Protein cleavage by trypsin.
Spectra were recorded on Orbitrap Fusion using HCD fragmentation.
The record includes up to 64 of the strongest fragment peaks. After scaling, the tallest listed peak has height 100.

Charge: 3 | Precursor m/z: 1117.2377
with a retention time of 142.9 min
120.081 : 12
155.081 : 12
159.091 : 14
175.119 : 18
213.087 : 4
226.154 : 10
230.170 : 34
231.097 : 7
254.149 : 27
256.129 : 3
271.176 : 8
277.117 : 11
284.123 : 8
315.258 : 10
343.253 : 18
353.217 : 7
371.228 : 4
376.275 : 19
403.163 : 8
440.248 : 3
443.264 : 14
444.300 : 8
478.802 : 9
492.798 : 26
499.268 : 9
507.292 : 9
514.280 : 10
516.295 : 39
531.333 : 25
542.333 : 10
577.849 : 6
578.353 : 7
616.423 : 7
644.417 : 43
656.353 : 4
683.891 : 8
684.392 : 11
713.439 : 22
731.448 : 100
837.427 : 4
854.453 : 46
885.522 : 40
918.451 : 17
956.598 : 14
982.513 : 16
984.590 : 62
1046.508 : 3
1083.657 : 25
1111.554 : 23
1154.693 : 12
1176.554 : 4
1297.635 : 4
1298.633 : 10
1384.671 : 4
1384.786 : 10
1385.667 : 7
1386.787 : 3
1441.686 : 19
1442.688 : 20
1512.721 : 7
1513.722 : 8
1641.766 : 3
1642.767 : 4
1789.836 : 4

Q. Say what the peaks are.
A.
y1	175.119
y4	516.295
y8	918.451
y9	1046.508
b1	343.253
b2	444.300
b3	531.333
b4	644.417
b5	731.448
b7	885.522
b8	984.590
b9	1083.657
b10	1154.693
b12	1384.786
y2-NH3	271.176
y4-NH3	499.268
y6-CH4SO	656.353
y8-CH4SO	854.453
y9-CH4SO	982.513
y11-CH4SO	1297.635
y12-CH4SO	1384.671
y13-CH4SO	1441.686
y14-CH4SO	1512.721
y15-CH4SO	1641.766
b5-H2O	713.439
a1	315.258
a4	616.423
a8	956.598
p-NH3³⁺	1111.554
int(PG)	155.081
int(TE-H2O)	213.087
int(TE)	231.097
int(PGV)	254.149
int(PTG)	256.129
int(FE)	277.117
int(PGVV)	353.217
int(VVAT)	371.228
int(SWE)	403.163
imm F	120.081
imm W	159.091
tag ion	230.170
y13-CH4SO 13C	1442.688
y14-CH4SO 13C	1513.722
y15-CH4SO 13C	1642.767

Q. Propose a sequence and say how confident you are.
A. (tmt)-ITSISPGVVATEIFEAGSWEQPTGM(ox)PMLR
Reliability: high, 99%

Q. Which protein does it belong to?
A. GH01837p (FOHSDR, Q9VDC0), residues 190 to 218.

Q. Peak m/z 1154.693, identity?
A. m/z 1154.693 is identified as b10, representing the first 10 residues (ITSISPGVVA), charge 1+.

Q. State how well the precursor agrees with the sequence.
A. Theoretical m/z = 1117.2385, thus error = -0.7 ppm.